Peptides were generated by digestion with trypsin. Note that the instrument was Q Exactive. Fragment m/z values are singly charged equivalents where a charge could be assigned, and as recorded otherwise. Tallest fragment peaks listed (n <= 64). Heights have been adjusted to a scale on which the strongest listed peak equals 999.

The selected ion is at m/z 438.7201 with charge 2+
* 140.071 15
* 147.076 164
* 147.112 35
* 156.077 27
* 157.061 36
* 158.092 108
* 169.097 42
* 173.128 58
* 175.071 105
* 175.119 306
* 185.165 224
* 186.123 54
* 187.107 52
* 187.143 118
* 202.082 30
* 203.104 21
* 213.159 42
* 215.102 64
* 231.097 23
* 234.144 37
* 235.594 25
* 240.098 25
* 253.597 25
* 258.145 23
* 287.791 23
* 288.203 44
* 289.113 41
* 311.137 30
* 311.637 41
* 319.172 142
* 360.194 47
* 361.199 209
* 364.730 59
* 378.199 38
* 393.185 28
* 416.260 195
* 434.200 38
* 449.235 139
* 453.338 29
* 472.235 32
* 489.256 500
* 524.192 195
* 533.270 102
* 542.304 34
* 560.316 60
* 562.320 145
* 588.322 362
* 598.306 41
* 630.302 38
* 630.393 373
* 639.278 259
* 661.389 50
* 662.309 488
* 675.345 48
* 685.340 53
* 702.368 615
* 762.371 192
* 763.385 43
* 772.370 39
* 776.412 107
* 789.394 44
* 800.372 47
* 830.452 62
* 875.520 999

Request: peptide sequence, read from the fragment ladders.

A neutral mass of 875.426 Da follows from the precursor at m/z 438.7201 with charge 2+.

y series, C-terminal end first, starting from the mass of water plus a proton (19.018):
y1 175.119: +156.101 = R
y2 361.199: +186.080 = W
y3 489.256: +128.057 = Q
y4 588.322: +99.066 = V
y5 702.368: +114.046 = N
y6 789.394: +87.026 = S
Remainder from the last y ion to MH+: 87.04 = S

The b series goes from the N-terminus, and its starting value is a proton (1.007):
b2 175.071: +174.064 = a mass that would fit A + C, or S + S
b3 289.113: +114.042 = N

Peptide matched to the spectrum: SSNVQWR, computed mass 875.425 Da.

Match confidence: 99%
Peak identities: 175.119 -> y1+; 361.199 -> y2+; 489.256 -> y3+; 588.322 -> y4+; 702.368 -> y5+; 789.394 -> y6+; 175.071 -> b2+; 289.113 -> b3+; 158.092 -> y1-NH3+; 472.235 -> y3-NH3+; 685.340 -> y5-NH3+; 772.370 -> y6-NH3+; 157.061 -> b2-H2O+; 147.076 -> a2+